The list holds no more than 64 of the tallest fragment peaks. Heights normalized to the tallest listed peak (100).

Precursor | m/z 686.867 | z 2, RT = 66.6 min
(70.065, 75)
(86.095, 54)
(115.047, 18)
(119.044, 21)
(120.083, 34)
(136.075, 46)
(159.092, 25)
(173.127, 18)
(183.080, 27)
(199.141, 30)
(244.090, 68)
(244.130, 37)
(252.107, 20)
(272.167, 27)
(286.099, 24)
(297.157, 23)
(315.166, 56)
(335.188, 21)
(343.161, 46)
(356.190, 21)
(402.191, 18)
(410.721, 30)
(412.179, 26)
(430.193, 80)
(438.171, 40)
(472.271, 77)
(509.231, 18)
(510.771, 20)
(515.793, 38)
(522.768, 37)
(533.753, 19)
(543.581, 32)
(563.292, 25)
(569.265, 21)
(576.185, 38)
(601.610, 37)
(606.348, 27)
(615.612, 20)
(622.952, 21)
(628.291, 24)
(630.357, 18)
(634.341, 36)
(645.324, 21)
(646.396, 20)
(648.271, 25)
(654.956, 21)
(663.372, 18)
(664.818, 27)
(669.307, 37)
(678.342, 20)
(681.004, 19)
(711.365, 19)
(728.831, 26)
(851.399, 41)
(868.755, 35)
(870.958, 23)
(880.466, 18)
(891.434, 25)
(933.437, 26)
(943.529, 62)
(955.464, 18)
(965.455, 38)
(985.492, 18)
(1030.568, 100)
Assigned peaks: y(10) = 1030.568; b(5) = 430.193; y(9)^2 = 472.271; Imm-P = 70.065; b(3) = 244.090; y(9) = 943.529; a(4) = 315.166; Imm-L/I = 86.095; b(4) = 343.161; y(10)^2 = 515.793; int(GVS) = 244.130; Imm-F = 120.083; y(2) = 272.167; b(5)-18 = 412.179; y(5) = 563.292; precursor-17^2 = 678.342; b(8) = 711.365; b(6)-18 = 509.231
Assignment: DAGVSPAIVGSFPR (probable, 90%)
Modifications: none | Calculated mass: 1371.7147 Da | Intensity explained: 42% | Bond coverage: 6 of 13 | Neutral mass: 1371.719 Da | Residues whose order the peaks leave open: D1-G3, P6-I8, G10-F12, P13-R14

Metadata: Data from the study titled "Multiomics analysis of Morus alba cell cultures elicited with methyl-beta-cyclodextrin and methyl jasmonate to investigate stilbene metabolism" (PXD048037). Source organism: Morus alba. Recorded for this sample: material: suspension culture cells; extract: total protein, phenol extraction, tryptic digest. Enzyme: trypsin. Run on 6550 iFunnel Q-TOF LC/MS, fragmented with CID.